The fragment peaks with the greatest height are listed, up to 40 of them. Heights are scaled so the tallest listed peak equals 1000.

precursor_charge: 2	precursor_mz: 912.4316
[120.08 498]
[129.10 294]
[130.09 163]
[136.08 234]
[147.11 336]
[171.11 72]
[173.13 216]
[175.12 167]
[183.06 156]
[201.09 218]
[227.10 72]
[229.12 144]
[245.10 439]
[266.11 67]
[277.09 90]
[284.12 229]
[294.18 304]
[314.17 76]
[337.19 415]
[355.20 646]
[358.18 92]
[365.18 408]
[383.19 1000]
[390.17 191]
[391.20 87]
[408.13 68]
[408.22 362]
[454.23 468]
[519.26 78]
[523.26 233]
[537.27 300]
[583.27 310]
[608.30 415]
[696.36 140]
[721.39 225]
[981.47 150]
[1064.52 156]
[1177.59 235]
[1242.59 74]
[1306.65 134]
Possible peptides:
1. (pyro)-QATVAELM(ox)EMLAENFK - 98%
PTMs: cyclisation to pyroglutamate on the N-terminus and oxidation on M8
Backbone bonds with an ion: 11 of 15
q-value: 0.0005
From protein: Ubiquitin carboxyl-terminal hydrolase 7 (LOC126912510, A0A9R0F3U9)
Residues: 654-669
Protein's organism: Spodoptera frugiperda
Order taken from the database: Q1-T3, L7-M8, E9-M10
What each peak is: 147.11 (y_1 +K) | 294.18 (y_2 +F) | 408.22 (y_3 +N) | 537.27 (y_4 +E) | 608.30 (y_5 +A) | 721.39 (y_6 +L) | 981.47 (y_8 +EM) | 284.12 (b_3 +(pyro)-QAT) | 383.19 (b_4 +V) | 454.23 (b_5 +A) | 583.27 (b_6 +E) | 129.10 (y_1-H2O) | 130.09 (y_1-NH3) | 391.20 (y_3-NH3) | 1064.52 (y_9-CH4SO) | 1177.59 (y_10-CH4SO) | 266.11 (b_3-H2O) | 365.18 (b_4-H2O) | 355.20 (a_4) | 171.11 (int(VA)) | 201.09 (int(AE)) | 277.09 (int(M(ox)E)) | 314.17 (int(AEL)) | 390.17 (int(ELM(ox))) | 408.13 (int(M(ox)EM)) | 120.08 (F immonium)

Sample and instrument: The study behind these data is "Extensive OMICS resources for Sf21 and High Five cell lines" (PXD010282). The study covers Spodoptera frugiperda and Trichoplusia ni. The sample: strain: Sf21; material: cells; extract: tryptic peptides, high pH reversed-phase prefractionated; method: MaxQuant Andromeda peak list, HCD FTMS. Cleaved with trypsin. Charge deconvolution was applied to those fragments whose charge was readable.